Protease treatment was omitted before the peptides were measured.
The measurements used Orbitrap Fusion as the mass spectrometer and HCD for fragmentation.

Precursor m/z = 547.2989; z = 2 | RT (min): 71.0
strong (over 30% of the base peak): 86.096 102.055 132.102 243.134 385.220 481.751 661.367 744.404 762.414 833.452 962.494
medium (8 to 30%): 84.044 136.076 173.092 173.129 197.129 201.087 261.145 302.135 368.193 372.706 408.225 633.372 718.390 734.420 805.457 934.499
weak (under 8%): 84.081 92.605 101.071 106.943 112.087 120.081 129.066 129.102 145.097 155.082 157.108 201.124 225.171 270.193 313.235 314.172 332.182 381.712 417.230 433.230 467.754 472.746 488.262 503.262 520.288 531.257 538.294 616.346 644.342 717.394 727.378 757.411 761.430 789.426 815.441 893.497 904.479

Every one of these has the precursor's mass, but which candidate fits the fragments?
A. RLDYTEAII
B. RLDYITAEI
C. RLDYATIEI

Candidate B: RLDYITAEI. Match counts for b and y ions: 5 for A, 13 for B and 8 for C.

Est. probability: 0.99
Peak labels:
y(1): 132.102
y(2): 261.145
y(3): 332.182
y(4): 433.230
b(2): 270.193
b(3): 385.220
b(5): 661.367
b(6): 762.414
b(6)++: 381.712
b(7): 833.452
b(7)++: 417.230
b(8): 962.494
b(8)++: 481.751
y(2)-H2O: 243.134
y(3)-H2O: 314.172
b(3)-NH3: 368.193
b(4)-NH3: 531.257
b(5)-NH3: 644.342
b(6)-H2O: 744.404
b(6)-H2O++: 372.706
b(7)-H2O: 815.441
b(7)-H2O++: 408.225
b(8)-H2O++: 472.746
a(5): 633.372
a(6): 734.420
a(7): 805.457
a(8): 934.499
precursor-H2O++: 538.294
internal TA-CO: 145.097
internal TA-H2O: 155.082
internal TA: 173.092
internal AE: 201.087
internal TAE: 302.135
imm E-H2O: 84.044
imm L/I: 86.096
imm E: 102.055
imm R-NH3: 112.087
imm Y: 136.076